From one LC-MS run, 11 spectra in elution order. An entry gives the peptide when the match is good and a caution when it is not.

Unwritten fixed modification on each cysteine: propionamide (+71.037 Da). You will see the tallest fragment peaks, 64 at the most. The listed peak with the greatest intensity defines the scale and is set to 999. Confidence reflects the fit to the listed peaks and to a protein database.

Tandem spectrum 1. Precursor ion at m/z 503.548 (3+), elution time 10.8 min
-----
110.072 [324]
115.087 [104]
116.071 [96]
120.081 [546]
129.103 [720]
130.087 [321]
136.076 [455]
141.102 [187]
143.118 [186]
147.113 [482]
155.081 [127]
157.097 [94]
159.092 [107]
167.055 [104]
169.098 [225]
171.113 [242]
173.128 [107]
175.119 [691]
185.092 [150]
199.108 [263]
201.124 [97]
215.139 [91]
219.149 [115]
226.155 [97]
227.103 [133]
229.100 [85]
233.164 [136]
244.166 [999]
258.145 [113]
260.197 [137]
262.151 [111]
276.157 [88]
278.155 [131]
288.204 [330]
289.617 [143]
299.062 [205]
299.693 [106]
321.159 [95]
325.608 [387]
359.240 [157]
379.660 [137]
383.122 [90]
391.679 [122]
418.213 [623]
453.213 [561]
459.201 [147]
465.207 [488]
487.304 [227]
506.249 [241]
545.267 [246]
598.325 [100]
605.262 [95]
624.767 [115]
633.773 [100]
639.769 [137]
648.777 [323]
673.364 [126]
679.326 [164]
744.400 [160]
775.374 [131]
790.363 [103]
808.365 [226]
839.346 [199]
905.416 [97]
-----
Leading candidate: DPSASPGDAGEQAIR with a calcium ion in place of two protons (+37.947 Da) (unlocalised)
Chance of being right: 90%
Fragment matches:
y1 175.12
a2 185.09
y2 288.20
y3 359.24
y14+++ 465.21
y4 487.30
y5-H2O 598.33
y12++ 605.26
y13-H2O++ 639.77
y13++ 648.78
y6 673.36
y7 744.40

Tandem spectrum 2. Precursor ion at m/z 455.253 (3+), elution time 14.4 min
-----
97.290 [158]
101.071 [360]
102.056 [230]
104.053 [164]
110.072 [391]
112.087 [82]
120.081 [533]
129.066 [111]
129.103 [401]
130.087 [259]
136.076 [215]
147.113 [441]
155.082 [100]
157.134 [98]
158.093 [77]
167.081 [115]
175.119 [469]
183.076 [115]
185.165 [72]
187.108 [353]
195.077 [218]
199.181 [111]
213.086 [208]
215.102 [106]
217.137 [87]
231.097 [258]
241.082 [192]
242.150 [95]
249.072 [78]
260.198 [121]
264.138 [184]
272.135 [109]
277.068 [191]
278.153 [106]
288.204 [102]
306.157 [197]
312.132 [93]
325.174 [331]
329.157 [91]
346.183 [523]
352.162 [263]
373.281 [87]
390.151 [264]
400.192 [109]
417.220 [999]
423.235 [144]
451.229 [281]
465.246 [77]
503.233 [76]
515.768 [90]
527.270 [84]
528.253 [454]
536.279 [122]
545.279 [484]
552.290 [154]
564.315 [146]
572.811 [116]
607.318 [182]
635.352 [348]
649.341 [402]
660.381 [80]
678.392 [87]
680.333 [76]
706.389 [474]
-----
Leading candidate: VS(fo)HVLAALQAGNR
Chance of being right: 65%
Other candidates: (fo)-VSHVLAALQAGNR [20%]
Positional isomers that this scan does not fully resolve.
Fragment matches, taking the likeliest candidate:
immonium Q 101.07
immonium H 110.07
immonium R-NH3 112.09
int. AG 129.07
y1-NH3 158.09
y1 175.12
a2 187.11
b2 215.10
int. LQ 242.15
y2-NH3 272.14
y3-NH3 329.16
y3 346.18
b3 352.16
y4-NH3 400.19
y4 417.22
a4 423.24
b4 451.23
int. S(fo)HVL 465.25
y5-NH3 528.25
y5 545.28
b5 564.32
b6 635.35
a7 678.39
b7 706.39

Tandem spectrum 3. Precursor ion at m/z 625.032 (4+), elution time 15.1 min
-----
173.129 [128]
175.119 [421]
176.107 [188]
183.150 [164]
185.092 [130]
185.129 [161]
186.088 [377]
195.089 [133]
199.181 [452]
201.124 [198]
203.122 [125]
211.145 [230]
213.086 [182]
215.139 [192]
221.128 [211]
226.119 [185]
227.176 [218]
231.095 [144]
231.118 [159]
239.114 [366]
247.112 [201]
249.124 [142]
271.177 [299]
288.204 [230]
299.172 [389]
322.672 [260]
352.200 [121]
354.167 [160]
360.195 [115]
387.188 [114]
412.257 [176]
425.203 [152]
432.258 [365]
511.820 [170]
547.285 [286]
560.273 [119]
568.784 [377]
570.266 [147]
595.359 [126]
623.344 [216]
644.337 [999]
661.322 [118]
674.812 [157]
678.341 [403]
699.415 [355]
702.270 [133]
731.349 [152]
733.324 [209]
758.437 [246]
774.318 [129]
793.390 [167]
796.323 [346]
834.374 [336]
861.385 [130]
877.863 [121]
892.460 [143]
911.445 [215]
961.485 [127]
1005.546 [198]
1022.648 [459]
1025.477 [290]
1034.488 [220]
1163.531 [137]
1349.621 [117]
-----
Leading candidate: THIQDNHDGTYTVAYVPDVTGR, carrying a calcium ion in place of two protons (+37.947 Da) at an undetermined site
Chance of being right: 40%
Fragment matches:
y1 175.12
b2 239.11
y6++ 322.67
b3 352.20
int. YVP 360.20
y4 432.26
y5 547.29
y6 644.34
b12-H2O++ 702.27
b14++ 796.32
b15++ 877.86

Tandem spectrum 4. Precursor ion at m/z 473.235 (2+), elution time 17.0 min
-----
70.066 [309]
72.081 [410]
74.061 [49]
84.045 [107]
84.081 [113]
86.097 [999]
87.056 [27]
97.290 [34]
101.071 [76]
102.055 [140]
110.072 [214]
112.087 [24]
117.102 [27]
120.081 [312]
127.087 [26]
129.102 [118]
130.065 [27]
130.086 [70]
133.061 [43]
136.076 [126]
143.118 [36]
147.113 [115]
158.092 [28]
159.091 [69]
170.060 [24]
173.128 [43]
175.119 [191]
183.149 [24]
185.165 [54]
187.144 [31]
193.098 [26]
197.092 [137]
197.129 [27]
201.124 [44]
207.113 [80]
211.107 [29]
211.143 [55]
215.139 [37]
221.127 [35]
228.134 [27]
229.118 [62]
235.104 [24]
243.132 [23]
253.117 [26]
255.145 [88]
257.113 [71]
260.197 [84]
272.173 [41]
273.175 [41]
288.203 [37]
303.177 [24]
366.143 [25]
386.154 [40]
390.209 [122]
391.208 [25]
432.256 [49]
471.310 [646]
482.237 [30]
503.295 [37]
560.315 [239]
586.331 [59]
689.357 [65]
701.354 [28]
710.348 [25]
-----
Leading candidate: (fo)-DLEGLSQR
Chance of being right: 90%
Fragment matches:
immonium E-H2O 84.05
immonium L/I 86.10
immonium Q 101.07
immonium E 102.06
immonium R-NH3 112.09
y1-NH3 158.09
y1 175.12
a2 229.12
b2 257.11
y2 303.18
b3 386.15
y3 390.21
y4 503.30
y5 560.32
y6 689.36

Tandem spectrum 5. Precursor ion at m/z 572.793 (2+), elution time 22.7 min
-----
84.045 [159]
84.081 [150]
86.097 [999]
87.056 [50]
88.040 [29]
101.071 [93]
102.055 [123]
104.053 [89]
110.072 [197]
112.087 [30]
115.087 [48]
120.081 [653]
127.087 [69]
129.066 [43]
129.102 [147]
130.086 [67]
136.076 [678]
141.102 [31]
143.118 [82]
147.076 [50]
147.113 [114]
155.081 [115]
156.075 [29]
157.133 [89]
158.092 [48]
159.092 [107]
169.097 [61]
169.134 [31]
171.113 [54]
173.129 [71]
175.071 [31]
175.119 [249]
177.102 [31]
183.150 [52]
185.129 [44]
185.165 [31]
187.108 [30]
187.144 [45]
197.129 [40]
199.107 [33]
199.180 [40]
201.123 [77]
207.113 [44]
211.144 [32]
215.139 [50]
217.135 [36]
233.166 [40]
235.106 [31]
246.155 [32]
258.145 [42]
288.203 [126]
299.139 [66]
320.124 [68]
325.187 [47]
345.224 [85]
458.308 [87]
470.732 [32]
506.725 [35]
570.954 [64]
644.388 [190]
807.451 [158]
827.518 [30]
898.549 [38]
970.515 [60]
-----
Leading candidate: SSYYWIGIR
Chance of being right: 99%
Fragment matches:
immonium L/I 86.10
immonium R-NH3 112.09
immonium Y 136.08
int. IG-CO 143.12
a2 147.08
y1-NH3 158.09
immonium W 159.09
int. IG 171.11
b2 175.07
y1 175.12
y2 288.20
b3-H2O 320.12
y3 345.22
y4 458.31
y5 644.39
y6 807.45
y7 970.52

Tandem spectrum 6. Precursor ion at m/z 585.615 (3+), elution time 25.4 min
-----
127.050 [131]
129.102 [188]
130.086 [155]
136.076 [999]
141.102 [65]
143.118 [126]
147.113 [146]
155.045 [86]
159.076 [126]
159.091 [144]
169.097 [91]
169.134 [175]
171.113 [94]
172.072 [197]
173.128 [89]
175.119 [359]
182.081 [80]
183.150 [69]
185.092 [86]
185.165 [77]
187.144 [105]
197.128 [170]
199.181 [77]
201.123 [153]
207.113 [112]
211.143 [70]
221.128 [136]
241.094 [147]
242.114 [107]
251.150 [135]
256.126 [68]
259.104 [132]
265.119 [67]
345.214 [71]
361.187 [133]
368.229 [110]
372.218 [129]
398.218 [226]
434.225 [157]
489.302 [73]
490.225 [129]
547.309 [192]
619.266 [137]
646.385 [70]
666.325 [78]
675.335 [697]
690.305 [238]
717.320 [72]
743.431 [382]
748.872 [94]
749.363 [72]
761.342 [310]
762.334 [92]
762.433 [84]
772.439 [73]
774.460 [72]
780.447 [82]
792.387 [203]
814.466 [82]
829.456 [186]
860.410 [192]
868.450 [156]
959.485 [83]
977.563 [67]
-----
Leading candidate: unknown

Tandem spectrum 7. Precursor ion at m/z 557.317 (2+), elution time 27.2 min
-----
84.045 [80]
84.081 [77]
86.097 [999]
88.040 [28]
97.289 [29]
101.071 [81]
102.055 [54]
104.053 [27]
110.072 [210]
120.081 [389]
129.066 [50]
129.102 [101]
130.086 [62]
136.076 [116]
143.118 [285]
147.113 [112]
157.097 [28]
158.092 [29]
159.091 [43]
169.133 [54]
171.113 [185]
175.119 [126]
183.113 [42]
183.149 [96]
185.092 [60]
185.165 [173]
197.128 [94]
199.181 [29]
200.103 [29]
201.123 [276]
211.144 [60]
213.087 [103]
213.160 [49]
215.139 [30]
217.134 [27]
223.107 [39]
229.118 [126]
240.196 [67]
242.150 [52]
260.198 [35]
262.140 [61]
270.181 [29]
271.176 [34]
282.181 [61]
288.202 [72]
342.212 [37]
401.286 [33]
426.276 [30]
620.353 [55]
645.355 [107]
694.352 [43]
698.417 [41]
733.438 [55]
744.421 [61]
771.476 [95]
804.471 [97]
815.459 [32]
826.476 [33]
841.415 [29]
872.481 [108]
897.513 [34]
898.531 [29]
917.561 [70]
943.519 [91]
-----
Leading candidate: GLAGAVS(fo)ELLR
Chance of being right: 90%
Fragment matches:
immonium E-H2O 84.05
immonium L/I 86.10
immonium E 102.06
a2 143.12
y1-NH3 158.09
b2 171.11
y1 175.12
int. AGA 200.10
b3 242.15
y2-NH3 271.18
y2 288.20
y3 401.29
y5 645.36
y6 744.42
y7 815.46
y8 872.48
y9 943.52

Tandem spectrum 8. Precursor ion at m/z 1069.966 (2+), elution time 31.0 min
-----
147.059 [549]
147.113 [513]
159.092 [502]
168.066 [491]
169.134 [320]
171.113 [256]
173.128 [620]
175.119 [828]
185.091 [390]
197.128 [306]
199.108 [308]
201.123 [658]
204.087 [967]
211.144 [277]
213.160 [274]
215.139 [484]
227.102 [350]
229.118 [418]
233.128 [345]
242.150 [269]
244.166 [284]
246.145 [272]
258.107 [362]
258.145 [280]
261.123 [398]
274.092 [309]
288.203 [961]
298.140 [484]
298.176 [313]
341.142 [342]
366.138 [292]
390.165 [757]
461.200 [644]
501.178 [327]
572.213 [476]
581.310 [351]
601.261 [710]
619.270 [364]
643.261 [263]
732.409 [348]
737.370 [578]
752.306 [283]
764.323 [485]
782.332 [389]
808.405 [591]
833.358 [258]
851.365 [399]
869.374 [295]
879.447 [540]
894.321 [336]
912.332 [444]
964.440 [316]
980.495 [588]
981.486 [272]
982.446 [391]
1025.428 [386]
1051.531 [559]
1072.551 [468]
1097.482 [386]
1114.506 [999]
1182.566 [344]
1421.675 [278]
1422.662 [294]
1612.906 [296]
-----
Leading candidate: DGSCSVEYIPYEAGTYSLN
Chance of being right: 60%
Fragment matches:
y2-NH3 229.12
y2 246.15
b8-H2O 894.32
b8 912.33
b9 1025.43
y10-NH3 1097.48
y10 1114.51

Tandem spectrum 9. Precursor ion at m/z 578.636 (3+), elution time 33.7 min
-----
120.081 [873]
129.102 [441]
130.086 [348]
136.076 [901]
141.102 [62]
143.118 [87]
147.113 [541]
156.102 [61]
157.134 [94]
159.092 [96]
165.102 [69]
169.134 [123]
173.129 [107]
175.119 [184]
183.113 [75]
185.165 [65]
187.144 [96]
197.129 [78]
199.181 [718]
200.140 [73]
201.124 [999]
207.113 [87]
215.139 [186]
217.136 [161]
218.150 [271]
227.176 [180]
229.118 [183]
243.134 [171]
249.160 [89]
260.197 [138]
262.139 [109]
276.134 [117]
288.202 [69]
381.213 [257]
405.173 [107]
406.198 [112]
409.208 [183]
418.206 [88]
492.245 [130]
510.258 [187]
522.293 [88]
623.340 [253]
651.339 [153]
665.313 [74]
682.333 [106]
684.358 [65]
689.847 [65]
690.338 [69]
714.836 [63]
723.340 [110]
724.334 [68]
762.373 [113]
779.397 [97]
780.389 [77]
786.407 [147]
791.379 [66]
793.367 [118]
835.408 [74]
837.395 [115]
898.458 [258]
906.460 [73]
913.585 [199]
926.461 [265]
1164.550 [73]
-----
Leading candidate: LLETIDQLYLEYAK, carrying a sodium ion in place of a proton (+21.982 Da) at an undetermined site
Chance of being right: 90%
Fragment matches:
y1-H2O 129.10
y1-NH3 130.09
immonium Y 136.08
y1 147.11
int. TI-CO 187.14
int. TI-H2O 197.13
a2 199.18
y2-H2O 200.14
y2-NH3 201.12
int. TI 215.14
y2 218.15
b2 227.18
int. LE 243.13
y3 381.21
int. YLE 406.20
y4-H2O 492.25
y4 510.26
y5 623.34
y11++ 689.85
y6 786.41
y9 1164.55

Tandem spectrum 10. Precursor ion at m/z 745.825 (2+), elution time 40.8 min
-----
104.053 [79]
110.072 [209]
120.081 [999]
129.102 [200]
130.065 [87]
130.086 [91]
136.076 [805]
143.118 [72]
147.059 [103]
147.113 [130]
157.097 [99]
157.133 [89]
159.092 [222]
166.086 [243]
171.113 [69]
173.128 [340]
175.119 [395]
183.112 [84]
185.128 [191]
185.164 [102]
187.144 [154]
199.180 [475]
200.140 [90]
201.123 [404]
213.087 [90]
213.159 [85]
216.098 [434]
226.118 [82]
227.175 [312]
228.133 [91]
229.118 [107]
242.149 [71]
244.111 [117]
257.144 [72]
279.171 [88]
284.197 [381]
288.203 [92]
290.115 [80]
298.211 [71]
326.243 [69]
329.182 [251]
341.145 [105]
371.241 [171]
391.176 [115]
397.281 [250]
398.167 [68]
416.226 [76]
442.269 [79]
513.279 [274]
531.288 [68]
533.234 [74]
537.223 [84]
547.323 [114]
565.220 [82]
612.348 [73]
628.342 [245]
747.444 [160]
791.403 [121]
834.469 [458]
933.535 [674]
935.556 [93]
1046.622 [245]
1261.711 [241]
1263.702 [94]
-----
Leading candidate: WGFCPDQGYSLF
Chance of being right: 60%
Fragment matches:
immonium F 120.08
immonium Y 136.08
immonium W 159.09
y1 166.09
b2 244.11
y2 279.17
int. PDQ 341.15
b3 391.18
int. PDQG 398.17
b4 565.22

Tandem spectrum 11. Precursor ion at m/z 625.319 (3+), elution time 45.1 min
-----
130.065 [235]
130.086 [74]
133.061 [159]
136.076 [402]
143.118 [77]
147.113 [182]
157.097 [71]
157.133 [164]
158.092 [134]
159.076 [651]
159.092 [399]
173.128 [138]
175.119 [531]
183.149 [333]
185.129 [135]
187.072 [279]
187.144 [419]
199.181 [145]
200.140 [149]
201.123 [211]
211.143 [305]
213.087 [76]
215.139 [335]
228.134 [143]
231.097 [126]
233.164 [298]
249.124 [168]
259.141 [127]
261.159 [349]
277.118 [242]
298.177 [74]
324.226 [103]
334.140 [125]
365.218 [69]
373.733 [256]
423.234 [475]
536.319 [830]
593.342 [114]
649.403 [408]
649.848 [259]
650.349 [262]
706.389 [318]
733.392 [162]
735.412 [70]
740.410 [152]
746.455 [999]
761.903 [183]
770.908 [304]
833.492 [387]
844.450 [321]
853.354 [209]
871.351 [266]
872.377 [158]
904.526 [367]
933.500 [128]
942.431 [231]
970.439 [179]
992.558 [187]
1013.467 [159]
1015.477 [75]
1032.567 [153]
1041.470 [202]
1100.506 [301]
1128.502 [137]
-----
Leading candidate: unassigned

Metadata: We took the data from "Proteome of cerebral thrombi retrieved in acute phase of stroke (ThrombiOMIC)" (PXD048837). organism=Homo sapiens. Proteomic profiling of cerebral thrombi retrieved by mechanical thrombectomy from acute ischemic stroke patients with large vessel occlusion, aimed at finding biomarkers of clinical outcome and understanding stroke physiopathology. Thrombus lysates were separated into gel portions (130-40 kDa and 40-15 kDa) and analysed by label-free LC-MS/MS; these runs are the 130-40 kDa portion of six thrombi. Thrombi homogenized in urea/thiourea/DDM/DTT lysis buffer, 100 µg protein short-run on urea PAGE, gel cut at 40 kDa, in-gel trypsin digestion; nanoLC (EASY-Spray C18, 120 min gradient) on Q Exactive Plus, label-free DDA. Conditions of this sample: material: cerebral thrombus; clinical group: acute ischemic stroke with large vessel occlusion; treatment: mechanical thrombectomy; extract: gel portion 130-40 kDa, in-gel tryptic digest. Peptides were generated by digestion with trypsin. The technique used to fragment the peptides was HCD.